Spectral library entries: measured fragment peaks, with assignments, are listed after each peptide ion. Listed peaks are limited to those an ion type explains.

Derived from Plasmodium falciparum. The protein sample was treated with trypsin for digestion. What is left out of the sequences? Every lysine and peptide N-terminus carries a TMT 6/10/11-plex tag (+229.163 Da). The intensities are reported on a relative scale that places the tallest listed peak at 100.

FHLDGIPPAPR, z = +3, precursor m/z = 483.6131
* 110.071;19 Imm-H
* 112.087;2 Imm-R-NH3
* 141.102;2 PA-CO internal
* 158.092;2 y1-NH3
* 167.118;1 PP-CO internal
* 169.097;5 PA internal
* 173.055;2 DG internal
* 175.119;7 y1
* 195.113;6 PP internal
* 220.634;17 y4^2
* 223.155;1 HL-CO internal
* 229.118;3 LD internal
* 230.170;14 cleaved tag
* 251.150;1 HL internal
* 254.160;1 y2-H2O
* 255.145;23 y2-NH3
* 257.652;28 b2^2
* 266.150;12 PPA internal
* 269.160;37 y5^2
* 272.171;12 y2
* 286.139;5 LDG internal
* 314.194;6 b3^2
* 326.182;3 y3-NH3
* 343.208;7 y3
* 349.243;9 a1
* 362.702;2 b4-H2O^2
* 363.202;3 PPAP internal
* 366.177;1 HLD internal
* 371.707;53 b4^2
* 377.238;33 b1
* 391.213;1 b5-H2O^2
* 400.218;53 b5^2
* 423.199;2 HLDG internal
* 423.234;4 y4-NH3
* 440.261;77 y4
* 456.761;1 b6^2
* 486.302;14 a2
* 514.297;79 b2
* 520.287;13 y5-NH3
* 537.314;100 y5
* 599.386;3 a3
* 627.380;7 b3
* 650.398;2 y6
* 707.418;10 y7
* 742.407;19 b4
* 771.432;2 a5
* 799.428;29 b5
* 822.445;5 y8
* 884.517;8 a6
* 912.511;3 b6
Confidence: 99%

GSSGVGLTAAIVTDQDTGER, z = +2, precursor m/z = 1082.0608
* 112.087;3 Imm-R-NH3
* 157.108;2 y1-H2O
* 158.092;6 y1-NH3
* 159.076;2 TG internal
* 175.119;46 y1
* 187.071;2 GE internal
* 217.082;2 TD internal
* 230.170;50 cleaved tag
* 244.092;3 DQ internal
* 259.196;7 a1
* 287.135;2 y2-NH3
* 287.191;11 b1
* 288.119;2 TGE internal
* 304.162;2 y2
* 344.156;7 y3-NH3
* 346.228;10 a2
* 361.183;8 y3
* 374.223;15 b2
* 433.261;6 a3
* 445.204;7 y4-NH3
* 461.255;13 b3
* 462.230;100 y4
* 490.283;2 a4
* 518.277;32 b4
* 559.240;2 y5-H2O
* 577.258;5 y5
* 589.350;28 a5
* 617.344;33 b5
* 674.366;34 b6
* 687.305;8 y6-H2O
* 688.288;11 y6-NH3
* 705.315;74 y6
* 759.453;15 a7
* 787.449;30 b7
* 803.313;2 y7-NH3
* 820.338;10 y7
* 860.502;6 a8
* 870.489;5 b8-H2O
* 888.498;22 b8
* 921.389;17 y8
* 941.526;7 b9-H2O
* 959.534;22 b9
* 1002.574;3 a10
* 1020.458;22 y9
* 1030.571;43 b10
* 1073.050;36 parent-H2O^2
* 1115.655;3 a11
* 1133.539;9 y10
* 1143.655;35 b11
* 1204.577;12 y11
* 1242.721;16 b12
* 1275.615;18 y12
* 1343.774;6 b13
* 1376.661;29 y13
* 1458.797;25 b14
* 1489.739;7 y14
* 1528.754;2 y15-H2O
* 1546.768;32 y15
* 1586.854;5 b15
* 1645.823;6 y16
* 1683.880;2 b16-H2O
* 1701.884;21 b16
* 1702.861;7 y17
* 1789.897;9 y18
* 1876.913;2 y19
* 1988.978;10 b19
Confidence: 99%

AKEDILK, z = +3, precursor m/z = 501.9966
* 230.170;83 cleaved tag
* 273.212;12 a1
* 301.207;6 b1
* 329.736;4 b2^2
* 376.275;28 y1
* 394.257;6 b3^2
* 451.771;100 b4^2
* 489.359;16 y2
* 495.993;2 parent-H2O^3
* 508.313;10 b5^2
* 564.854;12 b6^2
* 602.390;10 y6^2
* 602.444;32 y3
* 717.469;6 y4
* 846.513;5 y5
* 902.533;9 b4
* 1015.615;3 b5
* 1128.702;2 b6
Confidence: 99%